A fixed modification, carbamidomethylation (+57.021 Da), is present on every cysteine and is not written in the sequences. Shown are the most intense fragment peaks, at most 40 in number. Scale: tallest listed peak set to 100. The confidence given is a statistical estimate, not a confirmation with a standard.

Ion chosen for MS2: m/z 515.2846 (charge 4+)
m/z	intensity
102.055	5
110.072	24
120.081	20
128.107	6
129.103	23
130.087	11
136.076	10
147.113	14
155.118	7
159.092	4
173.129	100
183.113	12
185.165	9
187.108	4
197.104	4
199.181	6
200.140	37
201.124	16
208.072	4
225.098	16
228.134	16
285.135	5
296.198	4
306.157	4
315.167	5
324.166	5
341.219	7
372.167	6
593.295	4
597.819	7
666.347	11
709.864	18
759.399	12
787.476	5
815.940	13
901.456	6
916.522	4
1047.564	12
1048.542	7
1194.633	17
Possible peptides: {"SLNLLVSHFMENERLKK": 0.99}
PTMs: none | Formula: C91H152N26O26S | Calculated mass: 2057.1092 Da | Error: +0.1 ppm | Intensity explained: 87% | Bonds covered: 11 of 16 | Observed mass: 2057.109 Da
Interpreted peaks: 173.129 -> a2, 200.140 -> internal-LN-CO, 110.072 -> imm. H, 129.103 -> y1-H2O, 120.081 -> imm. F, 709.864 -> y11++, 1194.633 -> y9, 228.134 -> internal-LN, 201.124 -> b2, 225.098 -> internal-SH, 147.113 -> y1, 815.940 -> y13++, 1047.564 -> y8, 759.399 -> y12++, 183.113 -> b2-H2O, 666.347 -> y10++, 130.087 -> y1-NH3, 597.819 -> y9++, 341.219 -> internal-LNL, 372.167 -> internal-SHF, 324.166 -> internal-VSH, 787.476 -> y6, 285.135 -> internal-HF, 102.055 -> imm. E, 315.167 -> b3, 197.104 -> internal-SH-CO, 306.157 -> internal-VSH-H2O, 187.108 -> internal-VS, 916.522 -> y7

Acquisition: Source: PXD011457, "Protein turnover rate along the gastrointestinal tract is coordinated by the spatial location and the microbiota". Taxon: Mus musculus. Protein cleavage by trypsin. Fragmentation method: HCD.